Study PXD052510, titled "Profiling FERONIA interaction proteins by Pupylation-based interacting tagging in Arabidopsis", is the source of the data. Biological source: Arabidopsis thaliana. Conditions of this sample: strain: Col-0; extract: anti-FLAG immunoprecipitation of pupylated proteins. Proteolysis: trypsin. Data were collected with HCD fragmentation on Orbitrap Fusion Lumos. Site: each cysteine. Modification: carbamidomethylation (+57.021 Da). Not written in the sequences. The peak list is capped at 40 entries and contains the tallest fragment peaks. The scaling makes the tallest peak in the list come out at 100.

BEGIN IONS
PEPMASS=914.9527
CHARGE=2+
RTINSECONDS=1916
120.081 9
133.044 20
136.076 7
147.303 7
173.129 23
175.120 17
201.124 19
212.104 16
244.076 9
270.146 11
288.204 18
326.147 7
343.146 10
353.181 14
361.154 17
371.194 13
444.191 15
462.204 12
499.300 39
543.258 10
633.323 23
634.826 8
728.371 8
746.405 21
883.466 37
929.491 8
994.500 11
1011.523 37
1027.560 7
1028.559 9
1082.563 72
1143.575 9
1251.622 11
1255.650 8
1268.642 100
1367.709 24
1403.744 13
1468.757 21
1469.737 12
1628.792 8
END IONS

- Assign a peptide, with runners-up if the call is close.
  SLCTVWAQHLSEELR (0.90)

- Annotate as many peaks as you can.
  175.12: y1
288.20: y2
633.32: y5
746.41: y6
883.47: y7
1011.52: y8
1082.56: y9
1268.64: y10
634.83: y10++
1367.71: y11
1468.76: y12
1628.79: y13
201.12: b2
361.15: b3
462.20: b4
994.50: y8-NH3
1251.62: y10-NH3
343.15: b3-H2O
444.19: b4-H2O
543.26: b5-H2O
173.13: a2
133.04: immonium C(cam)

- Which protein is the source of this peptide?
  Large ribosomal subunit protein uL3y (ARP2, P22738), residues 101 to 115.

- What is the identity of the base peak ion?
  The ion y10 accounts for m/z 1268.642: the last 10 residues (WAQHLSEELR), charge 1+.

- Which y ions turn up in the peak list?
  y1, y2, y5, y6, y7, y8, y9, y10, y11, y12 and y13.